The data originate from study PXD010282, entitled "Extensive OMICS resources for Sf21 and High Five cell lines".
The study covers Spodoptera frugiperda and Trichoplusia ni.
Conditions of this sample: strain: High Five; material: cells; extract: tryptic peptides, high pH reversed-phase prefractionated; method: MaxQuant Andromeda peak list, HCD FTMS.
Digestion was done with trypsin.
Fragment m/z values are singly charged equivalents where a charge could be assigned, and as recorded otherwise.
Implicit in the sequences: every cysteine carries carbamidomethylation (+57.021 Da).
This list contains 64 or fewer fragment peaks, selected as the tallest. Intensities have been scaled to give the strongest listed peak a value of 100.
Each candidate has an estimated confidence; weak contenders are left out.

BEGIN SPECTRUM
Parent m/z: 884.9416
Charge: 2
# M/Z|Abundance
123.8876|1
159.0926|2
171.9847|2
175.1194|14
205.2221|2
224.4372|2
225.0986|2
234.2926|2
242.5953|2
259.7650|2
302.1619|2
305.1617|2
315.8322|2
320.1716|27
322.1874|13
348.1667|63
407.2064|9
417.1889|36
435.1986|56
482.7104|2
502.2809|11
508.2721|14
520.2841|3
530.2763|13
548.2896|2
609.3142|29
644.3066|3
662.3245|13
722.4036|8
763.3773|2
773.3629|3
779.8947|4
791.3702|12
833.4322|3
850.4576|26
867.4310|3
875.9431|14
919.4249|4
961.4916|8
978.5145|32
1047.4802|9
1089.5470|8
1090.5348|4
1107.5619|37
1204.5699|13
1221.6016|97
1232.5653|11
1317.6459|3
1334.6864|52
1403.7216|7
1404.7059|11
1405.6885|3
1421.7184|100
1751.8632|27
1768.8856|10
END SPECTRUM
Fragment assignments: [(175.12, "y1 +R"), (322.19, "y2 +F"), (508.27, "y3 +W"), (609.31, "y4 +T"), (722.40, "y5 +I"), (850.46, "y6 +Q"), (978.51, "y7 +Q"), (1107.56, "y8 +E"), (1221.60, "y9 +N"), (1334.69, "y10 +L"), (1421.72, "y11 +S"), (779.89, "y12++ +H"), (348.17, "b3 +LN(-nh3)H"), (435.20, "b4 +S"), (548.29, "b5 +L"), (662.32, "b6 +N"), (791.37, "b7 +E"), (919.42, "b8 +Q"), (1047.48, "b9 +Q"), (305.16, "y2-NH3"), (833.43, "y6-NH3"), (961.49, "y7-NH3"), (1089.55, "y8-H2O"), (1090.53, "y8-NH3"), (1204.57, "y9-NH3"), (1317.65, "y10-NH3"), (1403.72, "y11-H2O"), (1404.71, "y11-NH3"), (417.19, "b4-H2O"), (530.28, "b5-H2O"), (773.36, "b7-H2O"), (320.17, "a3"), (407.21, "a4"), (520.28, "a5"), (763.38, "a7"), (875.94, "prec-H2O++"), (1768.89, "prec"), (225.10, "int(HS)"), (159.09, "imm W")]
Candidates:
1. LN(-nh3)HSLNEQQITWFR 0.75
Neutral mass: 1767.869 Da